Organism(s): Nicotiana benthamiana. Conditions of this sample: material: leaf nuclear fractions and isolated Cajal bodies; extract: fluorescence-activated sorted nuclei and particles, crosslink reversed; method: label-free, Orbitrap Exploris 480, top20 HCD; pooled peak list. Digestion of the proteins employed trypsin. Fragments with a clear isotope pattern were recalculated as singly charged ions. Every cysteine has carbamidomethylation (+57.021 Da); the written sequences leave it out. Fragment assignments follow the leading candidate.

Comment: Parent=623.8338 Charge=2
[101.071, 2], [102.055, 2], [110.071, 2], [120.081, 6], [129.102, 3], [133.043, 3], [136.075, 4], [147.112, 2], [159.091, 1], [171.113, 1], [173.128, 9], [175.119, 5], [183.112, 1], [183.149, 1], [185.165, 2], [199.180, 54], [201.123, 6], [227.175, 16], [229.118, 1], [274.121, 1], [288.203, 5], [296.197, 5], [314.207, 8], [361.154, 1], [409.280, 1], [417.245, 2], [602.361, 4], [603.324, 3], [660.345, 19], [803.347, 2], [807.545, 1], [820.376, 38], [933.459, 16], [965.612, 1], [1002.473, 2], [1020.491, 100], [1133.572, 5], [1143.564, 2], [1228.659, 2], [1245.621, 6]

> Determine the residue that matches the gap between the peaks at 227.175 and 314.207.
The gap is 87.032, which matches serine (S), residue mass 87.032.

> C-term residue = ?
R, arginine.

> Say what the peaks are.
- immonium E, 102.055
- immonium C(cam), 133.043
- immonium W, 159.091
- internal-IS-CO, 173.128
- y1, 175.119
- internal-IS-H2O, 183.112
- a2, 199.180
- internal-IS, 201.123
- b2, 227.175
- internal-LC, 274.121
- y2, 288.203
- b3-H2O, 296.197
- b3, 314.207
- internal-SLC, 361.154
- b4-H2O, 409.280
- y3, 417.245
- y4, 603.324
- y5, 660.345
- y6-NH3, 803.347
- y6, 820.376
- y7, 933.459
- y8-H2O, 1002.473
- y8, 1020.491
- y9, 1133.572

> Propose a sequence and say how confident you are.
1) LISLCGWELR: 99%

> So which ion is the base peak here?
m/z 1020.491 represents y8, namely the last 8 residues (SLCGWELR), charge 1+.